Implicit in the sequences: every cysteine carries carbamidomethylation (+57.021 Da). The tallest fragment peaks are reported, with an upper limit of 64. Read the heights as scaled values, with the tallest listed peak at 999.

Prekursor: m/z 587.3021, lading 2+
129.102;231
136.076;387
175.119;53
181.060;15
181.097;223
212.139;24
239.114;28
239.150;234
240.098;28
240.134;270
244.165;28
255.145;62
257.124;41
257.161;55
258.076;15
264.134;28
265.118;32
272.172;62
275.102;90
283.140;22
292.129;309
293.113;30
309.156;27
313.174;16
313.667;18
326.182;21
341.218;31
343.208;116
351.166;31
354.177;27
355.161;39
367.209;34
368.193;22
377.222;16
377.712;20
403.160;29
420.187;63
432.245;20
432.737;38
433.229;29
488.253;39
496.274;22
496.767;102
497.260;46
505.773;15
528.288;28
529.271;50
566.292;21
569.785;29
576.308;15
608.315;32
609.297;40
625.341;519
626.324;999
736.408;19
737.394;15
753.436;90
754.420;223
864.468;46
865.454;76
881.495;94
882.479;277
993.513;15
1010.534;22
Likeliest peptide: YQQKPGQ[+0.9840]APR - firm, 99%
Chemical formula: C51H80N16O16; Mass error: -3.6 ppm; Explained intensity: 56%; Bonds covered: 8 of 9; Observed mass: 1172.590 Da; Order not shown by the fragments: G6-Q7
Interpreted peaks: {"imm. Y": 136.076, "y1+": 175.119, "y2-NH3+": 255.145, "internal-QQ": 257.124, "internal-QK": 257.161, "a2+": 264.134, "y2+": 272.172, "b2-NH3+": 275.102, "b2+": 292.129, "y6++": 313.667, "y3-NH3+": 326.182, "y3+": 343.208, "internal-PGQ[+0.9840]A": 355.161, "y7++": 377.712, "b3-NH3+": 403.160, "b3+": 420.187, "y8-NH3++": 433.229, "y9-NH3++": 497.260, "y9++": 505.773, "y5+": 529.271, "y6-NH3+": 609.297, "y6+": 626.324, "y7-NH3+": 737.394, "y7+": 754.420, "y8-NH3+": 865.454, "y8+": 882.479, "y9-NH3+": 993.513, "y9+": 1010.534}

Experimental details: Sample organism: Homo sapiens. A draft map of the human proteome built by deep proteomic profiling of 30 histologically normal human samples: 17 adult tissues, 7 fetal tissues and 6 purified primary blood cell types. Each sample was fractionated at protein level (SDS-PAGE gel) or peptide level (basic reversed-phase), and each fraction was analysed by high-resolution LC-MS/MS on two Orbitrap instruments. MS2 fragmentation method: HCD.